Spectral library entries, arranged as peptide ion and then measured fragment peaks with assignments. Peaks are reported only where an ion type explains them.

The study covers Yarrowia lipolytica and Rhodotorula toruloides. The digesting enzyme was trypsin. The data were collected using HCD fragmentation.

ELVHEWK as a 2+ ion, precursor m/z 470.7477
110.070/62 [imm. H]
129.101/90 [y1-H2O+]
130.085/43 [y1-NH3+]
147.112/79 [y1+]
159.091/24 [imm. W]
213.158/10 [LV internal]
215.138/221 [a2+]
225.123/33 [b2-H2O+]
237.133/16 [VH internal]
240.133/12 [b4++]
243.133/96 [b2+]
249.097/11 [HE-H2O internal]
267.108/53 [HE internal]
300.149/108 [y4++]
315.183/11 [y2-H2O+]
316.167/17 [y2-NH3+]
333.191/172 [y2+]
349.684/113 [y5++]
366.176/58 [VHE internal]
406.226/47 [y6++]
435.176/19 [HEW-H2O internal]
444.223/56 [y3-H2O+]
453.189/17 [HEW internal]
461.250/71 [b4-H2O+]
461.742/999 [p-H2O++]
462.236/118 [y3+]
479.261/23 [b4+]
581.283/18 [y4-H2O+]
590.293/137 [b5-H2O+]
599.293/220 [y4+]
608.303/69 [b5+]
698.362/214 [y5+]
776.372/44 [b6-H2O+]
794.383/30 [b6+]
811.447/20 [y6+]
Est. probability: 0.99

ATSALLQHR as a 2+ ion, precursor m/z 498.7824
110.071/27 [imm. H]
131.081/33 [SA-CO internal]
145.097/244 [a2+]
155.081/83 [b2-H2O+]
159.076/29 [SA internal]
173.092/227 [b2+]
175.119/169 [y1+]
242.114/252 [b3-H2O+]
260.125/42 [b3+]
272.160/64 [SAL internal]
277.164/28 [y4++]
303.168/34 [a4+]
312.178/215 [y2+]
313.151/208 [b4-H2O+]
331.161/123 [b4+]
333.706/143 [y5++]
369.225/194 [y6++]
373.208/31 [TSAL internal]
403.736/175 [y7-H2O++]
412.741/653 [y7++]
416.252/59 [a5+]
422.227/22 [y3-H2O+]
423.213/23 [y3-NH3+]
426.235/69 [b5-H2O+]
440.237/384 [y3+]
444.247/90 [b5+]
454.260/39 [y8-H2O++]
463.265/317 [y8++]
489.778/235 [p-H2O++]
490.273/33 [p-NH3++]
536.294/39 [y4-NH3+]
539.320/25 [b6-H2O+]
553.321/763 [y4+]
557.332/23 [b6+]
649.377/20 [y5-NH3+]
666.405/615 [y5+]
720.415/20 [y6-NH3+]
737.442/357 [y6+]
806.462/38 [y7-H2O+]
807.448/33 [y7-NH3+]
822.446/27 [b8+]
824.473/999 [y7+]
925.520/34 [y8+]
Est. probability: 0.99

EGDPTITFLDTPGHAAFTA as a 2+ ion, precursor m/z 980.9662
171.112/69 [PT-CO internal]
181.096/134 [PT-H2O internal]
199.107/90 [PT internal]
249.122/66 [TF internal]
284.087/71 [b3-H2O+]
292.139/59 [PGH internal]
302.096/77 [b3+]
413.238/55 [PTIT internal]
434.213/75 [PGHAA internal]
482.187/236 [b5-H2O+]
500.196/117 [b5+]
581.277/83 [PGHAAF internal]
585.285/60 [a6+]
595.271/283 [b6-H2O+]
613.281/375 [b6+]
617.300/48 [y6+]
696.319/119 [b7-H2O+]
714.329/134 [b7+]
771.377/448 [y8+]
821.407/65 [y16-H2O++]
830.423/87 [y16++]
843.390/97 [b8-H2O+]
861.402/95 [b8+]
872.425/250 [y9+]
974.487/83 [b9+]
987.451/311 [y10+]
1082.534/51 [y11-H2O+]
1100.533/349 [y11+]
1247.601/396 [y12+]
1330.643/102 [y13-H2O+]
1348.650/999 [y13+]
1461.733/177 [y14+]
1659.823/49 [y16+]
Est. probability: 0.99

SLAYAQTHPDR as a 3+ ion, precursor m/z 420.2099
110.070/41 [imm. H]
136.075/216 [imm. Y]
173.127/999 [a2+]
175.118/117 [y1+]
200.102/44 [AQ internal]
201.122/190 [b2+]
207.112/323 [AY-CO internal]
212.102/13 [QT-H2O internal]
221.103/14 [TH-H2O internal]
230.112/18 [QT internal]
235.106/163 [AY internal]
239.113/16 [TH internal]
262.631/21 [y4++]
272.160/39 [b3+]
290.143/12 [y2+]
301.151/11 [AQT internal]
306.143/32 [AYA internal]
313.155/29 [y5++]
350.143/18 [HPD internal]
363.164/22 [YAQ internal]
368.180/55 [y6-H2O++]
368.673/60 [y6-NH3++]
370.173/22 [y3-NH3+]
377.184/24 [y6++]
387.197/309 [y3+]
403.697/40 [y7-H2O++]
412.703/222 [y7++]
438.206/16 [AQTH internal]
485.229/29 [y8-H2O++]
485.724/20 [y8-NH3++]
494.235/180 [y8++]
520.749/39 [y9-H2O++]
524.257/159 [y4+]
529.753/238 [y9++]
625.304/261 [y5+]
735.348/18 [y6-H2O+]
753.363/163 [y6+]
807.374/30 [y7-NH3+]
824.399/277 [y7+]
987.460/14 [y8+]
Est. probability: 0.99

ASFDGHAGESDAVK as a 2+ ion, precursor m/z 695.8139
110.071/213 [imm. H]
120.080/449 [imm. F]
129.102/158 [y1-H2O+]
130.086/301 [y1-NH3+]
147.112/480 [y1+]
159.076/139 [b2+]
209.102/385 [HA internal]
246.180/212 [y2+]
485.731/374 [y10++]
543.246/888 [y11++]
616.780/969 [y12++]
651.295/261 [y13-H2O++]
660.300/441 [y13++]
686.810/999 [p-H2O++]
705.338/286 [y7+]
776.374/501 [y8+]
872.352/202 [b9+]
913.436/654 [y9+]
1056.391/185 [b11-H2O+]
1074.401/261 [b11+]
1085.480/599 [y11+]
1145.450/448 [b12+]
1244.513/477 [b13+]
Est. probability: 0.99

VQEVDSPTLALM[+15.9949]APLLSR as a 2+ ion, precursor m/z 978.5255
175.118/49 [y1+]
211.107/137 [b2-NH3+]
228.134/404 [b2+]
258.108/57 [QE internal]
262.151/111 [y2+]
340.151/53 [b3-NH3+]
357.176/520 [b3+]
375.233/63 [y3+]
428.250/70 [a4+]
456.244/140 [b4+]
571.265/90 [b5+]
585.372/314 [y5+]
640.296/61 [b6-H2O+]
649.880/78 [y12++]
656.409/226 [y6+]
658.303/103 [b6+]
693.391/42 [y13++]
739.445/63 [y7-CH4SO+]
803.444/232 [y7+]
852.526/45 [y8-CH4SO+]
916.526/304 [y8+]
923.562/122 [y9-CH4SO+]
969.493/86 [b9+]
987.561/458 [y9+]
1100.645/133 [y10+]
1201.689/69 [y11+]
1234.747/265 [y12-CH4SO+]
1298.745/999 [y12+]
1321.776/103 [y13-CH4SO+]
1385.776/378 [y13+]
1436.803/124 [y14-CH4SO+]
1500.803/539 [y14+]
1599.871/137 [y15+]
1728.907/167 [y16+]
Est. probability: 0.99